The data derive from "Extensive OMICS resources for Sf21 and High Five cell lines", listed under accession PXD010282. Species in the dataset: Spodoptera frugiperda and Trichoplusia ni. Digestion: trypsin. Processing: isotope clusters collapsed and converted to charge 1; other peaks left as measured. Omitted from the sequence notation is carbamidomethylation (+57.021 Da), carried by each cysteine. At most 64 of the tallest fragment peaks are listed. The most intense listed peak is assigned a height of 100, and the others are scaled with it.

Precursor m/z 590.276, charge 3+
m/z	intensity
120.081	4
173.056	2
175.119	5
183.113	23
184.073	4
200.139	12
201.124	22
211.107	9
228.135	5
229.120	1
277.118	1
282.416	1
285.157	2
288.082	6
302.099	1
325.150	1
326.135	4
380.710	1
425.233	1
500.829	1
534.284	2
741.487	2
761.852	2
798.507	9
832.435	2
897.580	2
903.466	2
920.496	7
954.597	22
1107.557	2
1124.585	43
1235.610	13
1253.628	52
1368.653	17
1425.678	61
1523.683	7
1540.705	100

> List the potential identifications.
EVDGDEGFAEELFRR
Reliability: 0.99

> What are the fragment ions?
imm F (120.081) | internal-DG (173.056) | y1 (175.119) | a2 (201.124) | b2-H2O (211.107) | b2 (229.120) | internal-DGD (288.082) | internal-GDE (302.099) | b3-H2O (326.135) | y6^2 (425.233) | y8^2 (534.284) | y13-H2O^2 (761.852) | y6-NH3 (832.435) | y7-NH3 (903.466) | y7 (920.496) | y9-NH3 (1107.557) | y9 (1124.585) | y10-H2O (1235.610) | y10 (1253.628) | y11 (1368.653) | y12 (1425.678) | y13-NH3 (1523.683) | y13 (1540.705)

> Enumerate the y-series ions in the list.
y1, y6, y7, y8, y9, y10, y11, y12 and y13.

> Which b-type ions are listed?
b2.